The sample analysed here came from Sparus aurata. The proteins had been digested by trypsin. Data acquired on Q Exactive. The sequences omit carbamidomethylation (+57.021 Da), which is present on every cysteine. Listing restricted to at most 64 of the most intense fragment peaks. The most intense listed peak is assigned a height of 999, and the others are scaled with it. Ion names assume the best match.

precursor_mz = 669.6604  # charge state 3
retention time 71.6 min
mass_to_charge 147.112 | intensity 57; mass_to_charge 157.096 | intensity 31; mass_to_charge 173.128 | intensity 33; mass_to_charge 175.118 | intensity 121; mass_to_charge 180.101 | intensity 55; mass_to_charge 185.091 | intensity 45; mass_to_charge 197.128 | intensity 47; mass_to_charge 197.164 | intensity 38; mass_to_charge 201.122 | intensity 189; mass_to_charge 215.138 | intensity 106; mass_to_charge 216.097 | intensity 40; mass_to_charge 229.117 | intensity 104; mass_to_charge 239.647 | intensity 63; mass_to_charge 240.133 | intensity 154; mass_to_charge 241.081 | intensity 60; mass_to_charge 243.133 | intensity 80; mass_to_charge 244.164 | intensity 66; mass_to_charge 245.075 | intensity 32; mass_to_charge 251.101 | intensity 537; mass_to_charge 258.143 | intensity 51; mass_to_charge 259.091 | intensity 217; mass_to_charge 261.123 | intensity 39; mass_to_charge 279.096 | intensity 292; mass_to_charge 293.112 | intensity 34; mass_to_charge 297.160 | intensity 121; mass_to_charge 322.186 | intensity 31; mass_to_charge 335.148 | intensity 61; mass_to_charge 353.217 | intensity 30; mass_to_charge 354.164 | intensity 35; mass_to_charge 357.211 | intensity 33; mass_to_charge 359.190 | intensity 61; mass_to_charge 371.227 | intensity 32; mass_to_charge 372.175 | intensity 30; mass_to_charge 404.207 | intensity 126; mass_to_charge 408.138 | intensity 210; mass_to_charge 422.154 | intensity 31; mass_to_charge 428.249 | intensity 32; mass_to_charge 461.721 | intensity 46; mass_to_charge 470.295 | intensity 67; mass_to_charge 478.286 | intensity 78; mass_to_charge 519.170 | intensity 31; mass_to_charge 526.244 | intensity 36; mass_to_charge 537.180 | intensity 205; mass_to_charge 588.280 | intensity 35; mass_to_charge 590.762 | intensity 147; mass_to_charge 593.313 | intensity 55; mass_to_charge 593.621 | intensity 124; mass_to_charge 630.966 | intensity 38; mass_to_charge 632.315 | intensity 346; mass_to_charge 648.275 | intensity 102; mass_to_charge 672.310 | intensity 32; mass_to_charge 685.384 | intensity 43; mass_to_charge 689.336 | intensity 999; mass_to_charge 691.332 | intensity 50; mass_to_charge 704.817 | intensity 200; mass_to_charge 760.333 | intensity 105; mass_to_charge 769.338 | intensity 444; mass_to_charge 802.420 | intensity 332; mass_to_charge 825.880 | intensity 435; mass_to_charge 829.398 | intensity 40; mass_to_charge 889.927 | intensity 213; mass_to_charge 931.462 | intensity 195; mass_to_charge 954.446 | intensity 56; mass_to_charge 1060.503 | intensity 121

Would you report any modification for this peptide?
The answer is no.

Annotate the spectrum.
{"175.118": "y1", "322.186": "y2", "478.286": "y3", "239.647": "y3++", "593.313": "y4", "297.160": "y4++", "404.207": "y6++", "461.721": "y7++", "526.244": "y8++", "590.762": "y9++", "648.275": "y10++", "704.817": "y11++", "769.338": "y12++", "825.880": "y13++", "889.927": "y14++", "593.621": "y14+++", "954.446": "y15++", "229.117": "b2", "357.211": "b3", "470.295": "b4", "760.333": "y12-H2O++", "201.122": "a2", "353.217": "int EKI-H2O", "371.227": "int EKI"}

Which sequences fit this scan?
VEKIEIDEEDVDDRFR, firm